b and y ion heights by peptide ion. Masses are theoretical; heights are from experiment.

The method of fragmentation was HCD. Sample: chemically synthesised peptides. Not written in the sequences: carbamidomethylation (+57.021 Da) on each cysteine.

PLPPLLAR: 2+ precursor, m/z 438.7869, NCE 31
175.1190	41	y1
211.1441	190	b2
236.6657	1	y4++
246.1561	6	y2
285.1921	170	y5++
308.1969	9	b3
333.7185	999	y6++
359.2401	28	y3
405.2496	6	b4
472.3242	44	y4
569.3770	365	y5
666.4297	637	y6
702.4549	1	b7
779.5138	19	y7

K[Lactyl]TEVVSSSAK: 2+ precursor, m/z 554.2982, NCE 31
147.1128	212	y1
218.1499	79	y2
302.1711	393	b2
305.1819	148	y3
358.6949	10	b6++
392.2140	136	y4
431.2137	217	b3
454.2402	3	y9++
479.2460	393	y5
481.2455	22	b9++
530.2820	149	b4
578.3144	449	y6
629.3505	63	b5
677.3828	373	y7
716.3825	9	b6
806.4254	999	y8
890.4465	48	b8
907.4731	655	y9

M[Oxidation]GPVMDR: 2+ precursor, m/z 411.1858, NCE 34
175.1190	999	y1
205.0641	100	b2
290.1459	177	y2
302.1169	17	b3
309.1574	203	y5++
401.1853	30	b4
421.1864	490	y3
520.2548	410	y4
617.3076	488	y5
674.3290	366	y6